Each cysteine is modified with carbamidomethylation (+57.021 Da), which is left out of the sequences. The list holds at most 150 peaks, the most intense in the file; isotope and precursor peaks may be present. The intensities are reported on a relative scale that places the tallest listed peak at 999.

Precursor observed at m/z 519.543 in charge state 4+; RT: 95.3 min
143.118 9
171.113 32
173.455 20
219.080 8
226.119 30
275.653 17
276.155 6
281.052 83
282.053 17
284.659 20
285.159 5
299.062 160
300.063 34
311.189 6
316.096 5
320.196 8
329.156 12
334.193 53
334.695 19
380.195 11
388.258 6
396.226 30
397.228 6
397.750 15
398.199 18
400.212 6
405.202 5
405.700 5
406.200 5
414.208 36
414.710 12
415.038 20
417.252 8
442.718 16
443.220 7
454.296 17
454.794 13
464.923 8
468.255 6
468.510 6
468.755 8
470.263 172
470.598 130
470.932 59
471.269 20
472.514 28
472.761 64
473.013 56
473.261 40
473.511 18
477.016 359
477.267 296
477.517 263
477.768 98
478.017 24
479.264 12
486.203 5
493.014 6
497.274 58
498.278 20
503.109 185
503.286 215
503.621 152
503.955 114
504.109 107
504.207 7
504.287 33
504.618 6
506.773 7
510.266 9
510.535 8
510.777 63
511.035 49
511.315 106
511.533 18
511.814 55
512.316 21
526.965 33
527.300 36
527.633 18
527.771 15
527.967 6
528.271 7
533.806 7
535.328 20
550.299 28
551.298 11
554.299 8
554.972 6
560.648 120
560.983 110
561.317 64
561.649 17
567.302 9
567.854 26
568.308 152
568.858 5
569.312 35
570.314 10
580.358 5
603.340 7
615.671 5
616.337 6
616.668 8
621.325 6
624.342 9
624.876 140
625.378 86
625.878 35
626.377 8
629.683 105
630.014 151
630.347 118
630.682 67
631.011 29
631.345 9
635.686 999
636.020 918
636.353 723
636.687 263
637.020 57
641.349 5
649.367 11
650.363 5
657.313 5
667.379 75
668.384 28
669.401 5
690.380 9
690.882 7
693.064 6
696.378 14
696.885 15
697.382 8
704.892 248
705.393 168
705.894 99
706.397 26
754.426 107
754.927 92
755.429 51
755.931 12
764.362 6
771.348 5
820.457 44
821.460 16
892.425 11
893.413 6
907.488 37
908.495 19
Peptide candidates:
1) GLPQTAVCNLNITLPAHKK [0.99]
PTMs: only the fixed ones; Explained intensity: 77%; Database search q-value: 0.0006; From protein: Ankyrin-3 (Ank3, G5E8K5); Observed mass: 2074.143 Da
Peak identities:
635.686 → y17³⁺
636.020 → y17³⁺ iso1
636.353 → y17³⁺ iso2
477.016 → y17⁴⁺
477.267 → y17⁴⁺ iso1
477.517 → y17⁴⁺ iso2
636.687 → y17³⁺ iso3
704.892 → y12²⁺
503.286 → y13³⁺
470.263 → y12³⁺
705.393 → y12²⁺ iso1
503.621 → y13³⁺ iso1
568.308 → b6
624.876 → y11²⁺
470.598 → y12³⁺ iso1
560.648 → y15³⁺
503.955 → y13³⁺ iso2
560.983 → y15³⁺ iso1
754.426 → y13²⁺
511.315 → y9²⁺
705.894 → y12²⁺ iso2
477.768 → y17⁴⁺ iso3
754.927 → y13²⁺ iso1
625.378 → y11²⁺ iso1
667.379 → b7
561.317 → y15³⁺ iso2
470.932 → y12³⁺ iso2
497.274 → b5
511.814 → y9²⁺ iso1
755.429 → y13²⁺ iso2
527.300 → y14³⁺ iso1
569.312 → b6 iso1
625.878 → y11²⁺ iso2
526.965 → y14³⁺
504.287 → y13³⁺ iso3
171.113 → b2
226.119 → internal-PQ
396.226 → b4
550.299 → b6-H2O
668.384 → b7 iso1
567.854 → y10²⁺
706.397 → y12²⁺ iso3
512.316 → y9²⁺ iso2
498.278 → b5 iso1
471.269 → y12³⁺ iso3
527.633 → y14³⁺ iso2
561.649 → y15³⁺ iso3
454.296 → y8²⁺
397.750 → y7²⁺
696.885 → y12-NH3²⁺ iso1
696.378 → y12-NH3²⁺
454.794 → y8²⁺ iso1
755.931 → y13²⁺ iso3
479.264 → b5-H2O
649.367 → b7-H2O
551.298 → b6-H2O iso1
570.314 → b6 iso2
143.118 → a2
697.382 → y12-NH3²⁺ iso2
626.377 → y11²⁺ iso3
603.340 → y16³⁺
397.228 → b4 iso1
527.967 → y14³⁺ iso3
580.358 → y5

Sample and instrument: Sample: Mus musculus. Recorded for this sample: run type: fraction series; strain: C57BL/6; material: cerebellum; extract: synaptosome fraction; treatment: DSSO cross-linking; fraction: SCX fraction 18. The proteins were cleaved with trypsin. Tandem mass spectra were obtained on LTQ Orbitrap Elite by means of CID fragmentation.